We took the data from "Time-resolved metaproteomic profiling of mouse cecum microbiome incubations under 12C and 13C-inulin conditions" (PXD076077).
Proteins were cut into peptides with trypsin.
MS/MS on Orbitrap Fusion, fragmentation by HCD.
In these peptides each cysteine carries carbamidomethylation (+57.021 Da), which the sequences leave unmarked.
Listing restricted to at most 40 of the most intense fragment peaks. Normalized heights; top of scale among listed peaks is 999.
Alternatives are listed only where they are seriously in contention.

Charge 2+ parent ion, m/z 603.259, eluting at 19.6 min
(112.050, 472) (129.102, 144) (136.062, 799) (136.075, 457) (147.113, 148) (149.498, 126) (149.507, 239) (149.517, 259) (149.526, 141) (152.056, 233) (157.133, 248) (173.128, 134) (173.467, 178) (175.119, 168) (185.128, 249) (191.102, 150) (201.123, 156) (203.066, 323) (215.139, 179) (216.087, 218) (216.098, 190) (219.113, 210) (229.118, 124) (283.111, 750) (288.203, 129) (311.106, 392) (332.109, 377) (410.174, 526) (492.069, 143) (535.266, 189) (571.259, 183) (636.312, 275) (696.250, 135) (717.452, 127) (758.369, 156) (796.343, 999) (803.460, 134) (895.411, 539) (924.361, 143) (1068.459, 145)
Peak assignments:
* 136.075 = immonium Y
* 175.119 = y1
* 283.111 = a2
* 288.203 = y2
* 311.106 = b2
* 410.174 = b3
* 535.266 = y4
* 571.259 = precursor-CH4SO++
* 636.312 = y5
* 796.343 = y6
* 895.411 = y7
Plausible peptides:
1. M[Oxidation]YVCTSCLR, very strong, 99%
Calculated mass: 1204.5039 Da
Explained intensity: 42%
Cleavages seen: 6 of 8
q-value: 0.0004